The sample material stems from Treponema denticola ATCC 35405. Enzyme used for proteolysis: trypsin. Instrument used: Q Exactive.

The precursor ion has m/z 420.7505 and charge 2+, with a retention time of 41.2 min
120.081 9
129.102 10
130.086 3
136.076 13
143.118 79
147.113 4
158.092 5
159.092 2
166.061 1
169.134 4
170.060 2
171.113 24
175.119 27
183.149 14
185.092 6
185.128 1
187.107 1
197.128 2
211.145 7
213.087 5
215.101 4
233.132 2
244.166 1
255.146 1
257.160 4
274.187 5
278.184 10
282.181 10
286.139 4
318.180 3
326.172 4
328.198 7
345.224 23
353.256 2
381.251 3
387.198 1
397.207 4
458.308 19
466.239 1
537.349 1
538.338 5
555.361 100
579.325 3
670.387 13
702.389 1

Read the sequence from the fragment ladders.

A precursor at m/z 420.7505 with charge 2+ means a neutral mass of 839.486 Da.

Starting from water plus a proton (19.018), the y series reads from the C-terminus:
y1 175.119: +156.101 = R
y2 274.187: +99.068 = V
y3 345.224: +71.037 = A
y4 458.308: +113.084 = L/I
y5 555.361: +97.053 = P
y6 670.387: +115.026 = D
From the end of the y ladder to the whole peptide (MH+): 170.11 = possibly A + V, or G + L/I

b ions: N-terminus first, starting mass one proton (1.007):
b2 171.113: +170.106 = possibly A + V, or G + L/I
b3 286.139: +115.026 = D

So far the sequence reads <170.106>DPLAVR, with masses in place of the unread parts. Leu and Ile weigh the same, so both are written L.

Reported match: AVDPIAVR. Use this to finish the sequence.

AV accounts for the 170.106 gap (calc. 170.106).
Its calculated mass is 839.487 Da, and the precursor gives 839.486.

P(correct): 99%
Fragment assignments: 143.118 = a2, 158.092 = y1-NH3, 171.113 = b2, 175.119 = y1, 183.149 = int PI-CO, 185.092 = int DP-CO, 185.128 = int IA, 187.107 = int VD-CO, 211.145 = int PI, 213.087 = int DP, 215.101 = int VD, 257.160 = y2-NH3, 274.187 = y2, 278.184 = y5^2, 282.181 = int PIA, 286.139 = b3, 326.172 = int DPI, 328.198 = y3-NH3, 345.224 = y3, 381.251 = int PIAV, 397.207 = int DPIA, 458.308 = y4, 538.338 = y5-NH3, 555.361 = y5, 670.387 = y6